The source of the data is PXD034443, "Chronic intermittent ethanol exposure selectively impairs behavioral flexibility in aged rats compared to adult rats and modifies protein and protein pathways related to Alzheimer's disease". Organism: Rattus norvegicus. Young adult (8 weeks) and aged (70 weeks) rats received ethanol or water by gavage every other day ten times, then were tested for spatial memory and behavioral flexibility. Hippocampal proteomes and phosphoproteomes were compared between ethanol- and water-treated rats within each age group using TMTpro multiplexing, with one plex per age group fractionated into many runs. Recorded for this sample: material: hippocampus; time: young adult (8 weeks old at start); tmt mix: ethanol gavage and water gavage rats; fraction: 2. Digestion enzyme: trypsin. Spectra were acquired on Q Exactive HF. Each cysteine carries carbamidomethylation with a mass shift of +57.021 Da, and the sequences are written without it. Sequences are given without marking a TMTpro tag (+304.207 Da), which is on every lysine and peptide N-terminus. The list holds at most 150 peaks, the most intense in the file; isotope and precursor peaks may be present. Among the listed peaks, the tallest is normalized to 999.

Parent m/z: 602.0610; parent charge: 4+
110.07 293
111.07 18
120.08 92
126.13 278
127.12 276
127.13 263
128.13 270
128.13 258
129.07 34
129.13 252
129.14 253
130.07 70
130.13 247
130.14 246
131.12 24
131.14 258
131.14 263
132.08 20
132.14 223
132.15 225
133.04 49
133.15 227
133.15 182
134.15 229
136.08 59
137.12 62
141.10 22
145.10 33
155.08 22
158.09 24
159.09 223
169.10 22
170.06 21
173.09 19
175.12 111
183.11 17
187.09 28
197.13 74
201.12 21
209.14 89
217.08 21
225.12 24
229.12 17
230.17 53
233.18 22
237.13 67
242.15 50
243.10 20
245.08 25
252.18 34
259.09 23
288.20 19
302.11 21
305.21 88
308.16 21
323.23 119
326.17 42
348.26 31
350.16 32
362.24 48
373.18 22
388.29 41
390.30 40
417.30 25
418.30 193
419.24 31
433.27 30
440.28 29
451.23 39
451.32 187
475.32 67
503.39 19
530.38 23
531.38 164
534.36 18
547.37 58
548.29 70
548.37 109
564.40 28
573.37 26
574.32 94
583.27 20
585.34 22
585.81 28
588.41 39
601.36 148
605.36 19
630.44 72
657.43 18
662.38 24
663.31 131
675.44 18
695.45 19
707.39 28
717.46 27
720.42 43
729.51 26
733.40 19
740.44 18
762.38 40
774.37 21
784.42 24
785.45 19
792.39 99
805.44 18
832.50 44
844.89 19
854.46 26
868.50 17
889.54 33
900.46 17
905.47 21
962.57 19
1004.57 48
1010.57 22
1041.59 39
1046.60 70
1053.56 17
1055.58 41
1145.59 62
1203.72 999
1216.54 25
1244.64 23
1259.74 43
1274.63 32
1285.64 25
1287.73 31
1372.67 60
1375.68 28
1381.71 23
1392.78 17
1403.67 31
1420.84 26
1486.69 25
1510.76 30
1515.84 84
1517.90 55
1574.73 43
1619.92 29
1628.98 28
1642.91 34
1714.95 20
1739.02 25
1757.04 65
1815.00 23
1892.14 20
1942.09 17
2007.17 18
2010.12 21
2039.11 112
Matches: {"LIWNSDSDDGKDFER": "99%"}
PTMs: only the fixed ones | Elemental formula: C93[13C]14H163N23[15N]4O35 | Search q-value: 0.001 | Observed mass: 2404.215 Da | Residues the ladder does not order: S5-D6, G10-D12, F13-E14
Identified fragments: 120.08 = imm(F), 126.13 = reporter ion, 127.12 = reporter ion, 127.13 = reporter ion, 128.13 = reporter ion, 128.13 = reporter ion, 129.13 = reporter ion, 129.14 = reporter ion, 130.13 = reporter ion, 130.14 = reporter ion, 131.14 = reporter ion, 131.14 = reporter ion, 132.14 = reporter ion, 132.15 = reporter ion, 133.15 = reporter ion, 133.15 = reporter ion, 134.15 = reporter ion, 158.09 = y1-NH3, 159.09 = imm(W), 175.12 = y1, 305.21 = whole tag, 390.30 = a1, 418.30 = b1, 451.23 = y3, 503.39 = a2, 531.38 = b2, 585.81 = y7^2+, 605.36 = int. DGK, 663.31 = y14^3+, 717.46 = b3, 844.89 = y12^2+, 1055.58 = y6, 1285.64 = y8, 1372.67 = y9, 1574.73 = y11